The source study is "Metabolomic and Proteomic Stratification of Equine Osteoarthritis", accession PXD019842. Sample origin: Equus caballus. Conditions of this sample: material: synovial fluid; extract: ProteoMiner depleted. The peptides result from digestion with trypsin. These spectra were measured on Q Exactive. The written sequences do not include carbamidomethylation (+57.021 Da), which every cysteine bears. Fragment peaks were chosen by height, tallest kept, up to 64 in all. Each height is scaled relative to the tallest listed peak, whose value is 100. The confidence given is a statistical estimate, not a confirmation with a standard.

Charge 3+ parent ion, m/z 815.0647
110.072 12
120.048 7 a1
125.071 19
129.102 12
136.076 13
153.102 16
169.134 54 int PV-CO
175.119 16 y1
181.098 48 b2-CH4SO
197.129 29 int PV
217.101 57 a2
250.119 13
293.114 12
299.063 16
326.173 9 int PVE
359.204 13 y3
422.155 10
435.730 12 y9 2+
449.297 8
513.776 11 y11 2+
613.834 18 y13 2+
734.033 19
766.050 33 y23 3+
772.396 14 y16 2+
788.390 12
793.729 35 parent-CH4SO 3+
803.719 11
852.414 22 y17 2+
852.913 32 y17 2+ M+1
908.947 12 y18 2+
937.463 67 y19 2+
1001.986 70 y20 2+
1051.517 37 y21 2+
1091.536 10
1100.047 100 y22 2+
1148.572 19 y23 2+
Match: M[+15.9949]PPVEGICTSESLGVGPGGSRPSR
Conf.: confident
Other candidates: nothing close
PTMs: oxidation on M1
Chemical formula: C100H167N31O36S2
Calculated monoisotopic mass: 2442.1631 Da
Bond coverage: 13 of 23
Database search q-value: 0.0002
Protein match: Complement C5 (C5, A0A9L0RMF3)
Measured neutral mass: 2442.172 Da
Order not shown by the fragments: T9-E11, S12-L13, G14-V15, G16-R21, P22-S23